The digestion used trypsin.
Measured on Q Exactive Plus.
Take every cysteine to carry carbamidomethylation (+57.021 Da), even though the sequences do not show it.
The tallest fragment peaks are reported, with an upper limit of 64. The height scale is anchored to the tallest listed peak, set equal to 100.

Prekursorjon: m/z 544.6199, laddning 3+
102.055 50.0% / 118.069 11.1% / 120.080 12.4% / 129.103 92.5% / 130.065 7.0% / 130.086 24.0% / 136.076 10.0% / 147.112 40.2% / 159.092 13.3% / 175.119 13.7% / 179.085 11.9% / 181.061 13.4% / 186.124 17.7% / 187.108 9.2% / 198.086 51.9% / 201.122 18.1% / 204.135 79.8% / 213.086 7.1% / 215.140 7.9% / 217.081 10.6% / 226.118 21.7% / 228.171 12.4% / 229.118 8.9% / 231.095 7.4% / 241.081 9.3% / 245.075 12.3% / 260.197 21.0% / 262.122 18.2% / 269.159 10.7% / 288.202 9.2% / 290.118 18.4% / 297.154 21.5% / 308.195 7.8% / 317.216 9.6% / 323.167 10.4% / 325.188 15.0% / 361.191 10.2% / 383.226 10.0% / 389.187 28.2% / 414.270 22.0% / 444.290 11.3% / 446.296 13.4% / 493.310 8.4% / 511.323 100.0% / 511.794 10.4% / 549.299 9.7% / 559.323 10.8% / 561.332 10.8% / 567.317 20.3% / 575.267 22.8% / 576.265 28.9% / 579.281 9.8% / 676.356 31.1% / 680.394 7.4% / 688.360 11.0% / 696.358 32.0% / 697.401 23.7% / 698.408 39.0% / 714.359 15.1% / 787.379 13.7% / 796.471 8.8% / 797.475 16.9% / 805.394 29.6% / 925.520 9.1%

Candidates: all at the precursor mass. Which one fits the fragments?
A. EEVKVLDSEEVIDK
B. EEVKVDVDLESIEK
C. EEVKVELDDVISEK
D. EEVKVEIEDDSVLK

Candidate D, EEVKVEIEDDSVLK.

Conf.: 99%
Fragment assignments:
129.103,y1-H2O
102.055,a1
147.112,y1
696.358,b6-H2O
676.356,y6
805.394,y7
130.086,y1-NH3
260.197,y2
567.317,b5-H2O
714.359,b6
787.379,y7-H2O
446.296,y4
561.332,y5
241.081,b2-H2O
215.140,y4-NH3^2+
231.095,a2